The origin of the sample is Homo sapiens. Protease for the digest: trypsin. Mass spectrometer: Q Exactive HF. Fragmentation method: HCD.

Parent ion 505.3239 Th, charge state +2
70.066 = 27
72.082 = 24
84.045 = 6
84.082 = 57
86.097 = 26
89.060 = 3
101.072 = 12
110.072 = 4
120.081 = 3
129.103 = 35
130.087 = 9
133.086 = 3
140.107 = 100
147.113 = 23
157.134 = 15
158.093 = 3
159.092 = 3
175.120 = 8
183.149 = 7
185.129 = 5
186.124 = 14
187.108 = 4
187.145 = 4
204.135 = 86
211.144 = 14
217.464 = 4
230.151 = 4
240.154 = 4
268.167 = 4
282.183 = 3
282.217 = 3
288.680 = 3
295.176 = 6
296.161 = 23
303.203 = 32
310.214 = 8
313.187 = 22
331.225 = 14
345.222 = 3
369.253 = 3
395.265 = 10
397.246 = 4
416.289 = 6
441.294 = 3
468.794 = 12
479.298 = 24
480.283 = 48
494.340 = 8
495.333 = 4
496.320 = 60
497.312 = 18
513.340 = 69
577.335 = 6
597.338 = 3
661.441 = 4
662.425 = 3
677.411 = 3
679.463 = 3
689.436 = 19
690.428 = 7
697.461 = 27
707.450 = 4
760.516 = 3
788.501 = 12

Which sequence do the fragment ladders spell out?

The 2+ precursor ion, m/z 505.3239, has neutral mass 1008.633 Da.

y series (read from the C-terminus; start 19.018, water plus a proton):
y1 147.113: +128.095 = K
y2 204.135: +57.022 = G
y3 303.203: +99.068 = V
y4 416.289: +113.086 = L/I
y5 513.340: +97.051 = P
y 697.461: +184.121 = a gap that fits A + L/I (order open)
Remainder from the last y ion to MH+: 312.18 = unidentified residues

The b series is read from the N-terminus and starts from a proton (1.007):
b 313.187: +312.180 = unidentified residues
b 497.312: +184.125 = a gap that fits A + L/I (order open)
b 707.450: +210.138 = a gap that fits L/I + P (order open)
The whole peptide (MH+ - H2O) lies 284.18 above the last b ion, matching a gap that fits K + R (order open)

From these steps alone: [312.180 Da][184.125 Da]PLVGK. Each L may be isoleucine.

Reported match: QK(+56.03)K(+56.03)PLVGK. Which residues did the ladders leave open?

QK(+56.03) accounts for the 312.180 gap (calc. 312.180).
K(+56.03) accounts for the 184.125 gap (calc. 184.121).
The whole peptide comes to 1008.633 Da, against 1008.633 measured.

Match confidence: 90%
Annotated peaks:
* 70.066 = immonium P
* 72.082 = immonium V
* 84.045 = immonium Q-NH3
* 84.082 = immonium K-NH3
* 86.097 = immonium L/I
* 101.072 = a1
* 129.103 = y1-H2O
* 130.087 = y1-NH3
* 147.113 = y1
* 183.149 = int PL-CO
* 186.124 = y2-H2O
* 187.108 = y2-NH3
* 204.135 = y2
* 211.144 = int PL
* 282.183 = int K(+56.03)P
* 288.680 = b4-H2O++
* 295.176 = b2-H2O
* 296.161 = b2-NH3
* 303.203 = y3
* 310.214 = int PLV
* 313.187 = b2
* 345.222 = b5-H2O++
* 369.253 = int K(+56.03)K(+56.03)
* 395.265 = int K(+56.03)PL
* 416.289 = y4
* 441.294 = y7++
* 479.298 = b3-H2O
* 480.283 = b3-NH3
* 496.320 = parent-H2O++
* 497.312 = b3
* 513.340 = y5
* 577.335 = b4-NH3
* 689.436 = b5-H2O
* 690.428 = b5-NH3
* 697.461 = y6
* 707.450 = b5
* 788.501 = b6-H2O